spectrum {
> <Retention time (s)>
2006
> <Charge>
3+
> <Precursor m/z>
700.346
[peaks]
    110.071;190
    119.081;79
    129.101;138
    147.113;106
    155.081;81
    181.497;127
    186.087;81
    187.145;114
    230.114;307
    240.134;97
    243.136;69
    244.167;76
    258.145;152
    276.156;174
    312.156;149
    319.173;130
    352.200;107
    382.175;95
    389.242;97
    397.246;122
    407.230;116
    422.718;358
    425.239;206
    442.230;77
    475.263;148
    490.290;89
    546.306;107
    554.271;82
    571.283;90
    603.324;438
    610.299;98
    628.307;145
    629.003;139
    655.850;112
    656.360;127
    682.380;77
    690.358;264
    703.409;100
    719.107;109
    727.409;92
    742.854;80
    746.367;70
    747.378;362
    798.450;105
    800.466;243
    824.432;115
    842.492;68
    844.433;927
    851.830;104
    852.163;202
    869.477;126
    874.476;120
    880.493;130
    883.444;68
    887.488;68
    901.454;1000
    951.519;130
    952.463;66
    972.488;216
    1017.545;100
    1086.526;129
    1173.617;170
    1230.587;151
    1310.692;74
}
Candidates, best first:
#1 TQQGGVGLQGSNAGPGSGAGVGSR: very high, 99%
Modified residues: none
Elemental formula: C83H139N31O33
Bond coverage: 14 of 23
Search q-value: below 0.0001
Protein match: AP2 domain transcription factor AP2X-7 (AP2X7, S8GDK2)
Stretches of unproven order: T1-Q2, Q3-V6, L8-Q9, G10-S11, G20-V21, G22-R24
Fragment assignments: internal-GP (155.081), internal-QG (186.087), b2 (230.114), y3 (319.173), y10^2 (422.718), y11-H2O^2 (442.230), y5 (475.263), y6 (546.306), b6 (571.283), y7 (603.324), b7-H2O (610.299), b7 (628.307), y8 (690.358), y9 (747.378), y10 (844.433), y11-H2O (883.444), y11 (901.454), y12 (972.488), y13 (1086.526), y15 (1230.587)

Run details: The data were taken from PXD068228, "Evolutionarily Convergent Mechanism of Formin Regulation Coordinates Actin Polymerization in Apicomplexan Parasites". Material from Toxoplasma gondii ME49 was analysed. The sample: strain: ME49; extract: in-gel tryptic digest. Digestion: trypsin. The mass spectrometer used for acquisition was Orbitrap Eclipse.